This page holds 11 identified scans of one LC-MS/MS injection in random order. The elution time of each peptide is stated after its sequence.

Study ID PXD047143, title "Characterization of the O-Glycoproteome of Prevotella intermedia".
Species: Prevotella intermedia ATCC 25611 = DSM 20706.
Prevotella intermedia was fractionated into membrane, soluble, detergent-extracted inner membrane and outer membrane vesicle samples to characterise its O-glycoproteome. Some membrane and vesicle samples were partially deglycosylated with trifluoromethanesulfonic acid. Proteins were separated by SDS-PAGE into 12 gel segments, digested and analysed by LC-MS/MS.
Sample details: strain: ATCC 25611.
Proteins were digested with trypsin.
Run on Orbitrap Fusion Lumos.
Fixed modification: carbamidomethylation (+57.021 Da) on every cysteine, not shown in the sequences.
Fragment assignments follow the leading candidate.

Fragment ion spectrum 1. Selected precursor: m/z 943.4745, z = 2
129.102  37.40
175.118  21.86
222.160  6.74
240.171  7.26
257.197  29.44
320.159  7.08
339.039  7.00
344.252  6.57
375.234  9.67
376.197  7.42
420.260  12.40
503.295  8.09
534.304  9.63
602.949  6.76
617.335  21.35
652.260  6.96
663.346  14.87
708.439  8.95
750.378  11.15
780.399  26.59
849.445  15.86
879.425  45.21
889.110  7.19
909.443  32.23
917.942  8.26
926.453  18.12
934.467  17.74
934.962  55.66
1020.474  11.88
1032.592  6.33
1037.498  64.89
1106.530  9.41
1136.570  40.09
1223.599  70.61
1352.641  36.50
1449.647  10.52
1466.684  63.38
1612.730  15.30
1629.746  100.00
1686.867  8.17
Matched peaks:
y1	175.118
y3	375.234
y4	503.295
y5	617.335
y6	780.399
y7	909.443
y8	1037.498
y9	1136.570
y10	1223.599
y11	1352.641
y12	1466.684
y13	1629.746
y14++	879.425
b2	257.197
b3	420.260
b4	534.304
b5	663.346
b6	750.378
b7	849.445
y8-NH3	1020.474
y12-NH3	1449.647
b2-NH3	240.171
precursor-H2O++	934.467
precursor-NH3++	934.962
Proposed sequence: KKYNESVQEYNQTVR (0.99)
tR = 22.5 min

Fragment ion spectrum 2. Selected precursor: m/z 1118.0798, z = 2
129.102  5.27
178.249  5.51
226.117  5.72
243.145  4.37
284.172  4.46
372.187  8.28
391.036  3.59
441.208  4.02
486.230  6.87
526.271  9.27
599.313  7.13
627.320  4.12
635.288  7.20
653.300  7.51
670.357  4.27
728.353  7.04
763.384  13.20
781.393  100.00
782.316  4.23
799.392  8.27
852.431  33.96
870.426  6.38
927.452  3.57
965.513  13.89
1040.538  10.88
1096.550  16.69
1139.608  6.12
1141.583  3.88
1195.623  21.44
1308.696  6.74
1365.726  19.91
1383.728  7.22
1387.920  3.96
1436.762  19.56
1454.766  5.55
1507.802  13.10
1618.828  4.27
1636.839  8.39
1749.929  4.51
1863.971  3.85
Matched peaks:
y2	284.172
y5	526.271
y6	627.320
y8	781.393
y9	852.431
y10	965.513
y11	1096.550
y12	1195.623
y13	1308.696
y14	1365.726
y15	1436.762
y16	1507.802
y17	1636.839
y18	1749.929
y19	1863.971
b2	243.145
b3	372.187
b4	486.230
b5	599.313
b6	728.353
b7	799.392
b8	870.426
b9	927.452
b10	1040.538
b11	1139.608
b13	1383.728
b14	1454.766
y1-H2O	129.102
y8-H2O	763.384
y17-H2O	1618.828
b2-NH3	226.117
PGTGQ internal	441.208
Proposed sequence: NKENLEAAGIVMLAPGTGQGHK (0.99)
tR = 35.3 min

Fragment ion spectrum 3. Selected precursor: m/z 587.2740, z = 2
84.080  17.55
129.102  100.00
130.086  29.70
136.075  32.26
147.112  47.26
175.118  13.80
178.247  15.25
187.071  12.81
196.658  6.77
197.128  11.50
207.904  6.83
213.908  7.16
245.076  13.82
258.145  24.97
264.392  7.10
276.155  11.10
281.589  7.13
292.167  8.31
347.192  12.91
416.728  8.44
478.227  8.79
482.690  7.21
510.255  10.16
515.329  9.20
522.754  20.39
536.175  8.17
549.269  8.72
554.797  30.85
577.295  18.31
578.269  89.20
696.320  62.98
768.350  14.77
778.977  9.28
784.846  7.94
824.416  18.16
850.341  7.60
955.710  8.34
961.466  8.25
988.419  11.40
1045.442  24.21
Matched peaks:
y1	147.112
y2	276.155
y3	347.192
y4	510.255
y6	696.320
y7	824.416
y9++	522.754
b2	187.071
b4	478.227
y1-H2O	129.102
y1-NH3	130.086
y2-H2O	258.145
precursor-H2O++	578.269
YK internal	292.167
immonium K-NH3	84.080
immonium Y	136.075
Proposed sequence: EGYKGEYAEK (0.99)
tR = 19.1 min

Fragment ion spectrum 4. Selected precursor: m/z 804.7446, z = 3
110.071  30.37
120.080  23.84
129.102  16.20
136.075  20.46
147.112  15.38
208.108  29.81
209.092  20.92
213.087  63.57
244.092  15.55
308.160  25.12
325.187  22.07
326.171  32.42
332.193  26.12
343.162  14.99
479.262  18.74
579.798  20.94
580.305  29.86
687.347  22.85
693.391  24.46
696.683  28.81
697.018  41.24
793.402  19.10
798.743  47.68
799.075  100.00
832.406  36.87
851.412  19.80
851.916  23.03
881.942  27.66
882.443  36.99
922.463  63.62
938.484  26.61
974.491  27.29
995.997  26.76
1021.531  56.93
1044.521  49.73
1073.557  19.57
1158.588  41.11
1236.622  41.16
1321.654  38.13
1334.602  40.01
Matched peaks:
y1	147.112
y3	332.193
y4	479.262
y5	580.305
y6	693.391
y8	922.463
y9	1021.531
y10	1158.588
y10++	579.798
y11	1321.654
y14++	832.406
y15++	881.942
y16++	938.484
y17++	995.997
y18++	1044.521
y18+++	696.683
b3	325.187
y1-H2O	129.102
b2-H2O	208.108
b2-NH3	209.092
b3-NH3	308.160
b9-H2O	974.491
b10-H2O	1073.557
b11-H2O	1236.622
b12-H2O++	687.347
b15-H2O++	851.412
precursor-H2O+++	798.743
precursor-NH3+++	799.075
PD internal	213.087
NE internal	244.092
PDI internal	326.171
VNE internal	343.162
immonium H	110.071
immonium F	120.080
immonium Y	136.075
y18+++ isotope	697.018
b15-H2O++ isotope	851.916
y15++ isotope	882.443
Proposed sequence: QPVPDIVNEVYHVNDLTFGQK (0.99)
tR = 49.8 min

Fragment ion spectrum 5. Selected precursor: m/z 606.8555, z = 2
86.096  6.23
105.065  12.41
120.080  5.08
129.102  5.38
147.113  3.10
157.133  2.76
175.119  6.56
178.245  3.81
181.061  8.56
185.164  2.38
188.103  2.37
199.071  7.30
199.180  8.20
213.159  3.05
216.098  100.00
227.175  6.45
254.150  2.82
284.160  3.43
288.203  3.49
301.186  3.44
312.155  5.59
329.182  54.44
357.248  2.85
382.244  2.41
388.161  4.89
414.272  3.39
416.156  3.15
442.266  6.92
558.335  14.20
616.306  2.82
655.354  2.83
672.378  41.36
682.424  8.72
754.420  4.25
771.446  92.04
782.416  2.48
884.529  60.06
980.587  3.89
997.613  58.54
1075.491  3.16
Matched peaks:
y1	175.119
y2	288.203
y5	558.335
y6	672.378
y7	771.446
y8	884.529
y9	997.613
b2	216.098
b3	329.182
b4	442.266
y6-NH3	655.354
y7-NH3	754.420
y9-NH3	980.587
b2-NH3	199.071
b3-NH3	312.155
a2	188.103
a3	301.186
a4	414.272
IV-CO internal	185.164
LI-CO internal	199.180
IV internal	213.159
LI internal	227.175
immonium L/I	86.096
Proposed sequence: SQLIVNGNVIR (0.99)
tR = 34.9 min

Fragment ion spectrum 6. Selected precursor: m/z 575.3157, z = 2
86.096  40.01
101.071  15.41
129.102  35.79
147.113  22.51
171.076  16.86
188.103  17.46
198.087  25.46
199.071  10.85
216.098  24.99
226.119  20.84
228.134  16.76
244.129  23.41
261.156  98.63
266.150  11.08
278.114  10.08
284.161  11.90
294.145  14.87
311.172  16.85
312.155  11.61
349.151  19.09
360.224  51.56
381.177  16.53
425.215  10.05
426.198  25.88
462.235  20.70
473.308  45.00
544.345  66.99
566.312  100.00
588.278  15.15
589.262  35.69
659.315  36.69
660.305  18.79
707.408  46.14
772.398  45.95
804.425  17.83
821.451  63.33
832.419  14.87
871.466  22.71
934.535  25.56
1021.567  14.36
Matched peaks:
y1	147.113
y2	261.156
y3	360.224
y4	473.308
y5	544.345
y6	707.408
y7	821.451
y8	934.535
y9	1021.567
b2	216.098
y1-H2O	129.102
y2-NH3	244.129
y7-NH3	804.425
b2-H2O	198.087
b2-NH3	199.071
b3-H2O	311.172
b3-NH3	312.155
b4-H2O	425.215
b4-NH3	426.198
b5-H2O	588.278
b5-NH3	589.262
b6-H2O	659.315
b6-NH3	660.305
b7-H2O	772.398
b8-H2O	871.466
a1	101.071
a2	188.103
precursor-H2O++	566.312
IN internal	228.134
NY internal	278.114
NYA internal	349.151
INYA internal	462.235
immonium L/I	86.096
Proposed sequence: QSINYALVNK (0.99)
tR = 31.3 min

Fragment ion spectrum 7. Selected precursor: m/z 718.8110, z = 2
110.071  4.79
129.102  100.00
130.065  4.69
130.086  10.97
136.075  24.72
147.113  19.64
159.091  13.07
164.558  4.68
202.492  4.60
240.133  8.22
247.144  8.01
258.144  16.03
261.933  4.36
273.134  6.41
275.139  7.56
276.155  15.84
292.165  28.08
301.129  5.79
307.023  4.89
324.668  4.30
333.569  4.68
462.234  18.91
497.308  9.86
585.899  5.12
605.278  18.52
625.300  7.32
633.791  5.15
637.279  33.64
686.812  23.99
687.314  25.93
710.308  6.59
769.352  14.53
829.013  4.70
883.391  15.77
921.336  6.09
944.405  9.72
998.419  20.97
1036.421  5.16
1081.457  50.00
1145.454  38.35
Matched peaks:
y1	147.113
y2	276.155
y3	462.234
y4	625.300
y6	769.352
y7	883.391
y8	998.419
y9	1145.454
y10++	637.279
b2	292.165
y1-H2O	129.102
y1-NH3	130.086
y2-H2O	258.144
y9-CH4SO	1081.457
y10-CH4SO++	605.278
b2-NH3	275.139
precursor-CH4SO++	686.812
immonium Y	136.075
immonium W	159.091
precursor-CH4SO++ isotope	687.314
Proposed sequence: YKM(+15.99)DNGSYWEK (0.99)
tR = 23.9 min

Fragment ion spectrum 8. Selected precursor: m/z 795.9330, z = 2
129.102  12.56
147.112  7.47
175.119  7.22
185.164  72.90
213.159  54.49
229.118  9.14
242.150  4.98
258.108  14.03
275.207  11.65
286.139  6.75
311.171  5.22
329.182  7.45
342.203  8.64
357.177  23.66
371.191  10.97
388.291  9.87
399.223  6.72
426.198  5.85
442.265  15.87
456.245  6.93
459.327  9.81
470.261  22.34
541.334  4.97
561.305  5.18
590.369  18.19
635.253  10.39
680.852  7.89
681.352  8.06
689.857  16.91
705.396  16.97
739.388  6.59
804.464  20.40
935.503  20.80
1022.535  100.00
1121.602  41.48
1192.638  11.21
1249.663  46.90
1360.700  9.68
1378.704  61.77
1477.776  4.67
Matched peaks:
y1	147.112
y2	275.207
y3	388.291
y4	459.327
y5	590.369
y6	705.396
y7	804.464
y8	935.503
y9	1022.535
y10	1121.602
y10++	561.305
y11	1192.638
y12	1249.663
y13	1378.704
y13++	689.857
y14	1477.776
y14++	739.388
b2	213.159
b3	342.203
b4	399.223
b5	470.261
y1-H2O	129.102
y13-H2O	1360.700
y13-H2O++	680.852
a2	185.164
a5	442.265
VE internal	229.118
EGA internal	258.108
VEG internal	286.139
VEGA internal	357.177
y13-H2O++ isotope	681.352
Proposed sequence: IVEGAVSMVDMALKK (0.99)
tR = 42.4 min

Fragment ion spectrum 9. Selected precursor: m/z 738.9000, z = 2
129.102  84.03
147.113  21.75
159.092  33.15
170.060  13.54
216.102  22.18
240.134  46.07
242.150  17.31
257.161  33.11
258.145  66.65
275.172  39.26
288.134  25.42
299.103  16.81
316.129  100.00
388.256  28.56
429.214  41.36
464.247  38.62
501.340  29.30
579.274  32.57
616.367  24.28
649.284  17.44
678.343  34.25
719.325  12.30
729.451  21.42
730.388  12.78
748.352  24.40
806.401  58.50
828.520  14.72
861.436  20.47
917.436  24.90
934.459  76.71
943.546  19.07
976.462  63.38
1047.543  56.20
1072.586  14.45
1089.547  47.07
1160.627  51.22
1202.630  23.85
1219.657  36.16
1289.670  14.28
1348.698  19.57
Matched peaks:
y1	147.113
y2	275.172
y3	388.256
y4	501.340
y5	616.367
y6	729.451
y7	828.520
y8	943.546
y9	1072.586
y10	1219.657
y11	1348.698
b2	258.145
b5	649.284
b6	748.352
b7	861.436
b8	976.462
b9	1089.547
b10	1202.630
y1-H2O	129.102
y2-H2O	257.161
b2-H2O	240.134
precursor-NH3++	730.388
IQ internal	242.150
Proposed sequence: KEFEDVIDIIQK (0.99)
Probable co-eluting peptide: WELLQQVDTSTR, 2+, precursor 738.38. Ions: b2 316.129, b3 429.214, y4 464.247, y5 579.274, y6 678.343, y7 806.401, y8 934.459, y9 1047.543, y10 1160.627, y11 1289.670
tR = 43.0 min

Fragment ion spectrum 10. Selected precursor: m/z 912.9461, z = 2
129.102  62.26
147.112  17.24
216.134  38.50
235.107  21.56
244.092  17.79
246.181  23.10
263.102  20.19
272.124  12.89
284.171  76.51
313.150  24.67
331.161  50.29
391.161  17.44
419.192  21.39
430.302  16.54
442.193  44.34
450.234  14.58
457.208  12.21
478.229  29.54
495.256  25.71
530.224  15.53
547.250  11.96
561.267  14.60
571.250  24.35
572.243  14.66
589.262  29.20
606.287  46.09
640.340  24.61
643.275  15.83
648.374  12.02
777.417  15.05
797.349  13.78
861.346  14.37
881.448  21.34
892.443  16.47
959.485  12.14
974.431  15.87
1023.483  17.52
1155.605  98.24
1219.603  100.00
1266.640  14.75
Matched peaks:
y1	147.112
y2	246.181
y4	430.302
y6	648.374
y7	777.417
y8	892.443
y9	1023.483
y11	1219.603
b2	216.134
b3	331.161
b4	478.229
b5	606.287
b10++	589.262
y1-H2O	129.102
y9-CH4SO	959.485
y11-CH4SO	1155.605
b3-H2O	313.150
a4	450.234
DFQ internal	391.161
PVMDEA internal	643.275
Proposed sequence: SKDFQPVMDEAM(+15.99)ALVK (0.99)
tR = 42.3 min

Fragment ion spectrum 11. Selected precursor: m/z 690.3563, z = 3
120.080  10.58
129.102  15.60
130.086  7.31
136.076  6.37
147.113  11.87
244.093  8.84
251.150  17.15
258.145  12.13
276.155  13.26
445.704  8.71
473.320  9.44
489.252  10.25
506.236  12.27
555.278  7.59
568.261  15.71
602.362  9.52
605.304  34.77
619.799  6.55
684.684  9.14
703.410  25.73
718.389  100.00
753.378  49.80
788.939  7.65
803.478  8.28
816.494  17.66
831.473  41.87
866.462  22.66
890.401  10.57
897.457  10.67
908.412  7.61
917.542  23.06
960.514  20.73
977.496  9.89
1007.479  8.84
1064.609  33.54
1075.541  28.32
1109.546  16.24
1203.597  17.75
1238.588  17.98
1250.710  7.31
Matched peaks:
y1	147.113
y2	276.155
y4	568.261
y6	753.378
y7	866.462
y9	1109.546
y9++	555.278
y10	1238.588
y10++	619.799
b4	506.236
b5	605.304
b6	718.389
b7	831.473
b8	960.514
b9	1075.541
b10	1203.597
b15++	897.457
y1-H2O	129.102
y1-NH3	130.086
y2-H2O	258.145
y8-NH3	977.496
y8-NH3++	489.252
a7	803.478
precursor-NH3+++	684.684
DQ internal	244.093
immonium Y	136.076
Proposed sequence: YRADVLIEDQLGKYEEK (0.99)
tR = 39.1 min